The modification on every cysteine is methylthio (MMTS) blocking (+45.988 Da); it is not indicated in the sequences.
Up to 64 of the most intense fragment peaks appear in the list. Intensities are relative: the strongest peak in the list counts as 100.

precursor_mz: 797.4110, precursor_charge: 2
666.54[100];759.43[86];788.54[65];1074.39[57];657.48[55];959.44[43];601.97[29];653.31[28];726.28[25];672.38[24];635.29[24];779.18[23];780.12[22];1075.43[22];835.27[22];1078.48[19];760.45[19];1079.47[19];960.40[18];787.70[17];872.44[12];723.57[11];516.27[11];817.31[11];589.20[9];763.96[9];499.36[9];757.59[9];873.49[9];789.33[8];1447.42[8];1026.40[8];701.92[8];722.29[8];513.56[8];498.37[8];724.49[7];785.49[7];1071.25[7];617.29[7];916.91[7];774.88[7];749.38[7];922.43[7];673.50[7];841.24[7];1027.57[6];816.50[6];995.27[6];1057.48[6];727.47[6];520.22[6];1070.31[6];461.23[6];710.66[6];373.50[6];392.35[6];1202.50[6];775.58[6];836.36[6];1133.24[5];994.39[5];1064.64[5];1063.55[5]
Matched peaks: 516.27: y4; 672.38: y6 +GV; 759.43: y7 +S; 872.44: y8 +I; 959.44: y9 +S; 1074.39: y10 +D; 1202.50: y11 +K; 601.97: y11++; 666.54: y12++ +E; 520.22: b4; 635.29: b5 +D; 722.29: b6 +S; 835.27: b7 +I; 922.43: b8 +S; 1078.48: b10 +GV; 1057.48: y10-NH3; 657.48: y12-H2O++; 617.29: b5-H2O; 817.31: b7-H2O; 788.54: precursor-H2O++; 673.50: y6 M+1; 760.45: y7 M+1; 836.36: b7 M+1; 873.49: y8 M+1; 960.40: y9 M+1; 1075.43: y10 M+1
Peptide call: FDEKDSISGVQQLK
Confidence: high
Modified residues: none | Share of listed intensity explained: 65% | Backbone bonds with an ion: 8 of 13 | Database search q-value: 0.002 | Protein: PUA domain-containing protein (BEMITA_LOCUS11857, A0A9P0F8B8) | Position in protein: 8-21 | Specificity: one end was not made by the enzyme | Order taken from the database: F1-D2, G9-V10, Q11-K14

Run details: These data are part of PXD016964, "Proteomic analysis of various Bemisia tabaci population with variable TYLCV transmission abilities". Sampled organism(s): Bemisia tabaci. Proteolytic enzyme: trypsin. Note that the instrument was LTQ Orbitrap Velos. Fragment masses are of low resolution, good to about 0.5 m/z.